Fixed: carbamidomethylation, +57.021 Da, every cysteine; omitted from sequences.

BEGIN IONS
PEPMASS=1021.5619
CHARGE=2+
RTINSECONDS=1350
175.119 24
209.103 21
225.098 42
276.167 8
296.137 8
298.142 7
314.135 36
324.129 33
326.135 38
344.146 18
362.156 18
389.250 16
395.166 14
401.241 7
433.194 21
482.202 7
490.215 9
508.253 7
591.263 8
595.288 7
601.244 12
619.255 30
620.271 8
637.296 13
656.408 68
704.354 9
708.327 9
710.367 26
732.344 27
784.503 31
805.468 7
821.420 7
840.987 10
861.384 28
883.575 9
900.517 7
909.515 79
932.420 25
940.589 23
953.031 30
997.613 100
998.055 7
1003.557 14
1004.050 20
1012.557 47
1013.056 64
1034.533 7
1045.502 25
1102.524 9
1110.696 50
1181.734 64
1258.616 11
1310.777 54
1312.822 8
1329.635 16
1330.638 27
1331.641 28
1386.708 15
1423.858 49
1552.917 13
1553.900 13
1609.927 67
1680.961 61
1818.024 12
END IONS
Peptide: HSHAGELEALGGVKPAVLTR
Estimated confidence: 99%
Calculated mass: 2041.1069 Da
Matched intensity: 78%
Backbone bonds with an ion: 17 of 19
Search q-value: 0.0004
Order taken from the database: P15-V17
Ions assigned: 175.119 [y1], 209.103 [HA internal], 225.098 [b2], 276.167 [y2], 296.137 [SHA internal], 344.146 [b3-18], 362.156 [b3], 389.250 [y3], 395.166 [HAGE internal], 433.194 [b4], 490.215 [b5], 591.263 [a6], 601.244 [b6-18], 619.255 [b6], 656.408 [y6], 732.344 [b7], 784.503 [y7], 805.468 [y16(2+)], 840.987 [y17(2+)], 861.384 [b8], 883.575 [y8], 900.517 [y18-18(2+)], 909.515 [y18(2+)], 932.420 [b9], 940.589 [y9], 953.031 [y19(2+)], 997.613 [y10], 1012.557 [parent-18(2+)], 1013.056 [parent-18(2+)+i], 1045.502 [b10], 1102.524 [b11], 1110.696 [y11], 1181.734 [y12], 1258.616 [b13], 1310.777 [y13], 1386.708 [b14], 1423.858 [y14], 1552.917 [y15], 1609.927 [y16], 1680.961 [y17], 1818.024 [y18]

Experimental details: Digestion enzyme: trypsin. The instrument was Q Exactive HF, and the fragmentation method was HCD.